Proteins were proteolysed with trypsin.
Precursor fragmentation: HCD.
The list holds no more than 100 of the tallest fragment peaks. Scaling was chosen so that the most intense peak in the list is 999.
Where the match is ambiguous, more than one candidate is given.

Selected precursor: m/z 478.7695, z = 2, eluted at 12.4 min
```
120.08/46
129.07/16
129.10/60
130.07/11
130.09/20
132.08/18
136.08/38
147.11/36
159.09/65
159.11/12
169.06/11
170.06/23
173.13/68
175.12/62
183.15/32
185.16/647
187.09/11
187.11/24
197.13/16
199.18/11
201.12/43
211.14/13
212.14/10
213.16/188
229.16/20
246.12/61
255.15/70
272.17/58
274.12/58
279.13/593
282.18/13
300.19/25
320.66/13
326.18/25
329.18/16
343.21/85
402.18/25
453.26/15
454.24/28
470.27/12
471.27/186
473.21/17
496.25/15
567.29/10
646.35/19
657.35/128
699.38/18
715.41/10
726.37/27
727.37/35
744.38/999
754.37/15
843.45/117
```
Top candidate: LVSWQAPR, probability 0.99
Chemical formula: C44H69N13O11; Monoisotopic mass: 955.5240 Da; Backbone bonds with an ion: 7 of 7; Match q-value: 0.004; Peptide ends: one end was not made by the enzyme
Peak assignments: imm. W at 159.09, internal VS-CO at 159.11, y1 at 175.12, a2 at 185.16, internal VS at 187.11, b2 at 213.16, internal SW-CO at 246.12, y2-NH3 at 255.15, y2 at 272.17, internal SW at 274.12, b3-H2O at 282.18, b3 at 300.19, y5-NH3^2+ at 320.66, y3-NH3 at 326.18, y5^2+ at 329.18, y3 at 343.21, internal SWQ at 402.18, y4-H2O at 453.26, y4-NH3 at 454.24, y4 at 471.27, internal SWQA at 473.21, y5 at 657.35, y6-H2O at 726.37, y6 at 744.38, y7 at 843.45